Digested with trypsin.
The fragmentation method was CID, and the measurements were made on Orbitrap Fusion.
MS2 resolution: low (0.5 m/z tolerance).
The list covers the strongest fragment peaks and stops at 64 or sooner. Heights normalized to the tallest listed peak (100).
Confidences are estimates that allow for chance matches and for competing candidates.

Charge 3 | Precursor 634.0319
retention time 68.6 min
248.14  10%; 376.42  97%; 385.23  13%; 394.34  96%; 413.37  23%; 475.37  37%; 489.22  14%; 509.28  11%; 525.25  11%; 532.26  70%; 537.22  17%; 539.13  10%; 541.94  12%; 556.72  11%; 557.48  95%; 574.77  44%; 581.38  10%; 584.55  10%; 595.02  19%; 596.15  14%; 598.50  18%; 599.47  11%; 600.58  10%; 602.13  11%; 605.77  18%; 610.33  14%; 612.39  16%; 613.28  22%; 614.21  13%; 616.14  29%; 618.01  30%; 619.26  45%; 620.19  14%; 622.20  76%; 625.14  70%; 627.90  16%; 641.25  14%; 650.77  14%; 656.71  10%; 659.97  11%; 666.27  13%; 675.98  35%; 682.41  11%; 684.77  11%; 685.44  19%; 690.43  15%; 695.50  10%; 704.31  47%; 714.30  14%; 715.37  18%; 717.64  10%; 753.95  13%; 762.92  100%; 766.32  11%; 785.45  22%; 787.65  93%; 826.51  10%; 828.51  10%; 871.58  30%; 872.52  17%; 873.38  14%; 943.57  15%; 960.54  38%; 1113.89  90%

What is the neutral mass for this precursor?
1899.074 Da, calculated as (m/z − 1.00728) × 3.

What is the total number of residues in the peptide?
13 residues.

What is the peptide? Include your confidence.
[TMT6plex]-EDLQLDK[Acetyl]PASGVK[TMT6plex]
Conf.: 99%

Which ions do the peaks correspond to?
376.42 y1, 475.37 y2, 532.26 y3, 619.26 y4, 690.43 y5, 787.65 y6, 394.34 y6^2, 537.22 y8^2, 714.30 y11^2, 715.37 b4, 828.51 b5, 943.57 b6, 1113.89 b7, 557.48 b7^2, 605.77 b8^2, 762.92 b12^2, 675.98 b10-H2O^2, 620.19 y4 isotope

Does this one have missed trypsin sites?
The peptide contains none.

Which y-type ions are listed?
y1, y2, y3, y4, y5, y6, y8 and y11.

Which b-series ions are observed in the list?
b4, b5, b6, b7, b8 and b12.